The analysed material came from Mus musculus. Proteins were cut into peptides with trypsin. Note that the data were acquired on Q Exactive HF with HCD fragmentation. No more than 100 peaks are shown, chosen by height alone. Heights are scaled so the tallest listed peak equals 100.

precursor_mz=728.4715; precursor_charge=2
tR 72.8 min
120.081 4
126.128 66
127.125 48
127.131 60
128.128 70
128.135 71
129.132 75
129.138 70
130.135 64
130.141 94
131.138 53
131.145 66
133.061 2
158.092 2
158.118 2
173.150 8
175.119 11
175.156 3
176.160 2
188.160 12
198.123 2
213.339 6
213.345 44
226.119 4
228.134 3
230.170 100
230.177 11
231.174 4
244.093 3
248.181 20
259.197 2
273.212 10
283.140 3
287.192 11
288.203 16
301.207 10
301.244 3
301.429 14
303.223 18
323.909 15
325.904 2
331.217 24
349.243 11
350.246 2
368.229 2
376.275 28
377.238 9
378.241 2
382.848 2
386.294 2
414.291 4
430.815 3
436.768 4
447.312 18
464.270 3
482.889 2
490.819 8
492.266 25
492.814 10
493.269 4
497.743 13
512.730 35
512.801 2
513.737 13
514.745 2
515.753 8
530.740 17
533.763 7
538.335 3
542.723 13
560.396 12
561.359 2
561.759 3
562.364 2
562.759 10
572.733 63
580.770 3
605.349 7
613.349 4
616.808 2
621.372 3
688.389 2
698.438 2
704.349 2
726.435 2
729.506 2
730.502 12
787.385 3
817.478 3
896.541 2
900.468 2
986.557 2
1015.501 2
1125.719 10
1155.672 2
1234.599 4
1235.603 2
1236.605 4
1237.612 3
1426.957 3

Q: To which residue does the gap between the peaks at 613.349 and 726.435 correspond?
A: The separation is 113.086, consistent with leucine or isoleucine (L/I) at residue mass 113.084.

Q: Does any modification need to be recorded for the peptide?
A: Yes, modified as follows: a TMT 6/10/11-plex tag on the N-terminus and a TMT 6/10/11-plex tag on K10.

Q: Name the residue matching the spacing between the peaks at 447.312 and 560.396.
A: The distance between the peaks is 113.084, which fits the residue mass of leucine or isoleucine (L/I), 113.084.

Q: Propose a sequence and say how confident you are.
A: {"[+229.1629]-TPQGIGLLAK[+229.1629]": 0.99}

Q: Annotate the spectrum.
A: 230.170 -> whole tag; 130.141 -> tag reporter; 129.132 -> tag reporter; 128.135 -> tag reporter; 128.128 -> tag reporter; 129.138 -> tag reporter; 131.145 -> tag reporter; 126.128 -> tag reporter; 130.135 -> tag reporter; 127.131 -> tag reporter; 131.138 -> tag reporter; 127.125 -> tag reporter; 376.275 -> y1; 331.217 -> b1; 303.223 -> a1; 447.312 -> y2; 560.396 -> y3; 730.502 -> y5; 1125.719 -> y9; 613.349 -> b4; 231.174 -> whole tag iso1; 896.541 -> b7; 698.438 -> a5; 726.435 -> b5